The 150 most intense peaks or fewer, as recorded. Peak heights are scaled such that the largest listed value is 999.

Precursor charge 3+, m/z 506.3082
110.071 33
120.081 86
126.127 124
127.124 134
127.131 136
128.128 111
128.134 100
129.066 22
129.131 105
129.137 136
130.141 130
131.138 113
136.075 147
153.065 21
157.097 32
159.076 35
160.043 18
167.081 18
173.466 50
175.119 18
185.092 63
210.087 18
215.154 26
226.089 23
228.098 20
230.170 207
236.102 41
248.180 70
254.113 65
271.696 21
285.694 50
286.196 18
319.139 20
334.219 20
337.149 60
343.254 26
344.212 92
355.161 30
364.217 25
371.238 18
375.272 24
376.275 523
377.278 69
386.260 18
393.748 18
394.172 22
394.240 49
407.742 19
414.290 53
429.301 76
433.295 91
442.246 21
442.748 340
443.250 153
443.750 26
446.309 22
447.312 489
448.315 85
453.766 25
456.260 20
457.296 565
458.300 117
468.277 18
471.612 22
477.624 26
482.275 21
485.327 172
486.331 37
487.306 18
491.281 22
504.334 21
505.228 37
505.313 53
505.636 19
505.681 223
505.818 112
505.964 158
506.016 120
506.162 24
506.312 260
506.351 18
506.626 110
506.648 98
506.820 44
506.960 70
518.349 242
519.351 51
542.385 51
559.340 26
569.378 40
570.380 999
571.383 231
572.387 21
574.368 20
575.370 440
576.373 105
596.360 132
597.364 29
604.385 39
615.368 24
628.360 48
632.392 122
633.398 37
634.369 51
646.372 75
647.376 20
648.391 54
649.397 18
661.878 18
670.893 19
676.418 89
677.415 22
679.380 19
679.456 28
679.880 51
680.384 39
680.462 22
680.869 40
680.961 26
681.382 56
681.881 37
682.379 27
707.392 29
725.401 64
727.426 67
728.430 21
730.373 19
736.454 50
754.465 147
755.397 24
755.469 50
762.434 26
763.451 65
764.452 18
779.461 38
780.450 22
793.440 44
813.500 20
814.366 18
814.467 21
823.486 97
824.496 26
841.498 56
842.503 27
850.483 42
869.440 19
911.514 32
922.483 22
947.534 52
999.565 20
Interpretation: (tmt)-NIIPSSTGAAK(tmt)
Reliability: confident
Modifications: a TMT 6/10/11-plex tag on the N-terminus and a TMT 6/10/11-plex tag on K11; Calculated mass: 1515.9026 Da; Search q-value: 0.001; Specificity: one end was not made by the enzyme; Residues the ladder does not order: none
Annotated peaks:
y1: 376.28
y2: 447.31
y3: 518.35
y4: 575.37
y5: 676.42
y6: 763.45
y7: 850.48
y8: 947.53
b1: 344.21
b2: 457.30
b3: 570.38
b5: 754.47
b6: 841.50
b8: 999.57
b5-H2O: 736.45
b6-H2O: 823.49
a2: 429.30
a3: 542.39
a6: 813.50
GA internal: 129.07
PS-CO internal: 157.10
TG internal: 159.08
PS-H2O internal: 167.08
PS internal: 185.09
intact tag: 230.17
tag reporter: 126.13
tag reporter: 127.12
tag reporter: 127.13
tag reporter: 128.13
tag reporter: 128.13
tag reporter: 129.13
tag reporter: 129.14
tag reporter: 130.14
tag reporter: 131.14
y1 isotope: 377.28
y2 isotope: 448.32
b2 isotope: 458.30
y3 isotope: 519.35
b3 isotope: 571.38
b3 2nd isotope: 572.39
y4 isotope: 576.37
b5 isotope: 755.47
y6 isotope: 764.45
b6-H2O isotope: 824.50
b6 isotope: 842.50

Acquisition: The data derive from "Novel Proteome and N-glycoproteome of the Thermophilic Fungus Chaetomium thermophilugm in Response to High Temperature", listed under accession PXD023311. The sample derives from Thermochaetoides thermophila. Recorded for this sample: strain: CGMCC 3.17990; material: mycelium; medium: CCM medium; time: 3 days growth; temperature: 30, 50 and 55 °C mixed in one TMT set; fraction: 2. The protein sample was treated with trypsin for digestion. How were the spectra acquired? On Q Exactive Plus, using HCD.